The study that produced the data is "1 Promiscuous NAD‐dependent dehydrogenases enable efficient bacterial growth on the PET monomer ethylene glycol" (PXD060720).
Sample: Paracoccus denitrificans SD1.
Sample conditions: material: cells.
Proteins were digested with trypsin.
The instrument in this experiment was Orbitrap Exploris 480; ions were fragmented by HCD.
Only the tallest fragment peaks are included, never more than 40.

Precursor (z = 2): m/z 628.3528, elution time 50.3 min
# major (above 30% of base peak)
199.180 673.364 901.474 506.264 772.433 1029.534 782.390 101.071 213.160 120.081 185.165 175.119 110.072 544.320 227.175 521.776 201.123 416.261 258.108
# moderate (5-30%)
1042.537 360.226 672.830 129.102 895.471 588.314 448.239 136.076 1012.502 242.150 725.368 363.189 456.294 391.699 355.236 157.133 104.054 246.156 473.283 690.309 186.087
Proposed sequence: LLQEVEANIAR
Estimated probability: 0.99
Formula: C54H94N16O18; Explained intensity: 54%; Protein: Lipoprotein (Pden_4614, A1BAY3); Stretches of unproven order: N8-I9
Fragment assignments:
Q immonium: 101.071
y1: 175.119
int AN: 186.087
a2: 199.180
b2: 227.175
int LQ: 242.150
y2: 246.156
int QE: 258.108
b3: 355.236
y4: 473.283
y9-H2O++: 506.264
y5: 544.320
y6: 673.364
y7: 772.433
y8: 901.474
y9-NH3: 1012.502
y9: 1029.534